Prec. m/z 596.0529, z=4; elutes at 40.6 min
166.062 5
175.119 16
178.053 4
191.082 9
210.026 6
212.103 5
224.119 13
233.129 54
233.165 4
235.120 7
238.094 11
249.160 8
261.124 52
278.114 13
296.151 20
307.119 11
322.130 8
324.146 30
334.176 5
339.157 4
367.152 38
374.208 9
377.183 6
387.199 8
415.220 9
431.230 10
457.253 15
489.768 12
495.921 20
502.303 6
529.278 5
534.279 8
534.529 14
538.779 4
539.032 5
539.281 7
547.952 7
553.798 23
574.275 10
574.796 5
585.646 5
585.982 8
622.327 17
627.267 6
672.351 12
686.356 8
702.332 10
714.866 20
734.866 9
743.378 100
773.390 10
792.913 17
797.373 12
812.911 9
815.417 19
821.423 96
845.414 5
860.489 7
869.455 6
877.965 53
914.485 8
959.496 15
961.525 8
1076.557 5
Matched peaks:
- y1, 175.12
- internal PGG, 212.10
- internal PY-CO, 233.13
- internal HP, 235.12
- internal PY, 261.12
- internal YIG, 334.18
- a2, 339.16
- b2, 367.15
- internal PYI, 374.21
- y11³⁺, 415.22
- internal PYIG, 431.23
- y5, 457.25
- y9²⁺, 489.77
- y15³⁺, 495.92
- y21⁴⁺, 538.78
- y21⁴⁺ iso1, 539.03
- y21⁴⁺ iso2, 539.28
- y17³⁺, 547.95
- y10²⁺, 553.80
- y18³⁺, 585.65
- y18³⁺ iso1, 585.98
- y11²⁺, 622.33
- b4, 627.27
- y20³⁺, 672.35
- y13²⁺, 686.36
- b13²⁺, 702.33
- y14²⁺, 714.87
- y15-NH3²⁺, 734.87
- y15²⁺, 743.38
- y16²⁺, 792.91
- b6, 797.37
- y17-NH3²⁺, 812.91
- y17²⁺, 821.42
- y18-NH3²⁺, 869.46
- y18²⁺, 877.97
- y19²⁺, 959.50
- y21²⁺, 1076.56
Peptide call: [Carbamyl]-WHPYIGVGGGAHQFAFRPGGAR
How sure: 70%

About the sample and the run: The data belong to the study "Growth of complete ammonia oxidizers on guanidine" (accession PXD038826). Sample from Candidatus Nitrospira inopinata. Digest: trypsin. MS instrument: Q Exactive HF | fragmentation: HCD.